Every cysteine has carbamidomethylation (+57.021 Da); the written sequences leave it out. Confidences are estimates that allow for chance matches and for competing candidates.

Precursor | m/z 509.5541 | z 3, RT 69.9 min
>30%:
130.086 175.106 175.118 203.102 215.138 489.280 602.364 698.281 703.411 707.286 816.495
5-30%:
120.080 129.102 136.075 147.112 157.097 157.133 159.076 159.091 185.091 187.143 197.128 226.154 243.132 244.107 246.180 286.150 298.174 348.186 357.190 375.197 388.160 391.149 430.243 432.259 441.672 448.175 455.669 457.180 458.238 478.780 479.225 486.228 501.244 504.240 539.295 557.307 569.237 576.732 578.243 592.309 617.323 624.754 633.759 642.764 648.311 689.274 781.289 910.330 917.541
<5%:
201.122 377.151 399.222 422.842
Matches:
1. IEELEEEIEAER + a calcium ion in place of two protons (+37.947 Da) (site open) - 45%
2. IEELEEELEAER plus a calcium ion in place of two protons (+37.947 Da), site not determined - 45%
Leucine and isoleucine cannot be told apart here.
Measured neutral mass: 1525.640 Da
Peak identities for the leading candidate: 175.118 [y1], 215.138 [a2], 243.132 [b2], 244.107 [y4-NH3^2+], 286.150 [y2-H2O], 357.190 [y3-H2O], 375.197 [y3], 448.175 [y7-H2O^2+], 457.180 [y7^2+], 486.228 [y4-H2O], 504.240 [y4], 569.237 [y9-H2O^2+], 578.243 [y9^2+], 617.323 [y5], 633.759 [y10-H2O^2+], 642.764 [y10^2+], 698.281 [y11-H2O^2+], 707.286 [y11^2+], 781.289 [b6], 910.330 [b7]

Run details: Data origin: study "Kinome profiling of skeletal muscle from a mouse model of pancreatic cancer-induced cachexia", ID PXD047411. Taxonomy: Mus musculus. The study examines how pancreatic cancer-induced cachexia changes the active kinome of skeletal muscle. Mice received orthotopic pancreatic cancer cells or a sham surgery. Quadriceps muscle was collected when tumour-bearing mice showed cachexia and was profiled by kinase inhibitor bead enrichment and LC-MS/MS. The digest was prepared with trypsin. The peptide ions were fragmented by HCD; the mass spectrometer was Q Exactive HF.